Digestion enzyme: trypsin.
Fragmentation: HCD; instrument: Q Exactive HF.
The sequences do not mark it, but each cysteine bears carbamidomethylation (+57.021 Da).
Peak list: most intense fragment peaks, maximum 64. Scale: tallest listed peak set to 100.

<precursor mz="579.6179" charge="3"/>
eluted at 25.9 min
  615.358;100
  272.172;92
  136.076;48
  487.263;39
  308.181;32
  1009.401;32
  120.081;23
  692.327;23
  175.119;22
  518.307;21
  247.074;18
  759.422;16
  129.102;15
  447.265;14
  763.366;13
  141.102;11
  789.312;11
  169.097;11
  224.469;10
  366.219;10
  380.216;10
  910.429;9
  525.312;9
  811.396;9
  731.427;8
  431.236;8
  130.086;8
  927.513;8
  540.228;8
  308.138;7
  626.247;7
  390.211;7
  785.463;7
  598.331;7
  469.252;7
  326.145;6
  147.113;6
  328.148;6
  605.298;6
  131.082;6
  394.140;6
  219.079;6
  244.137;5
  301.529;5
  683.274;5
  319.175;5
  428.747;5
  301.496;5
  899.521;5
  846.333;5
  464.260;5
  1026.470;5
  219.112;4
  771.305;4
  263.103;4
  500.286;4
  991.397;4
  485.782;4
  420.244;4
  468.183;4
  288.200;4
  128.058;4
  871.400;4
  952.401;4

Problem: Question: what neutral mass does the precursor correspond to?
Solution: Neutral mass: 1735.832 Da; formula: (m/z − 1.00728) × 3.

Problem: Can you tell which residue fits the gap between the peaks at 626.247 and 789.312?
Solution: Here the gap is 163.065, a match for tyrosine (Y) with its residue mass of 163.063.

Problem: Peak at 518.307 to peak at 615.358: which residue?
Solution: Observed difference: 97.051. Matching residue: proline (P). Residue mass: 97.053.

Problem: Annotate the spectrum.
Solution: 147.113 is y1 +K, 447.265 is y4 +SGR, 518.307 is y5 +A, 615.358 is y6 +P, 308.181 is y6++, 785.463 is y8 +GI, 626.247 is b7, 789.312 is b8 +Y, 1009.401 is b10 +YG, 129.102 is y1-H2O, 130.086 is y1-NH3, 500.286 is y5-H2O, 598.331 is y6-NH3, 605.298 is y11-NH3++, 771.305 is b8-H2O, 991.397 is b10-H2O, 131.082 is a2, 308.138 is int THS-H2O, 326.145 is int THS, 469.252 is int PASGR, 136.076 is immonium Y

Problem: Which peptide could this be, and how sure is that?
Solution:
- GTHSGADYYGIPASGRK (prob. 99%)
Probable second peptide in the scan: SRIPAPHPAPETPDPR [z=3] - 175.119 is y1, 272.172 is y2, 525.312 is b5, 759.422 is b7, 811.396 is y7, 927.513 is b9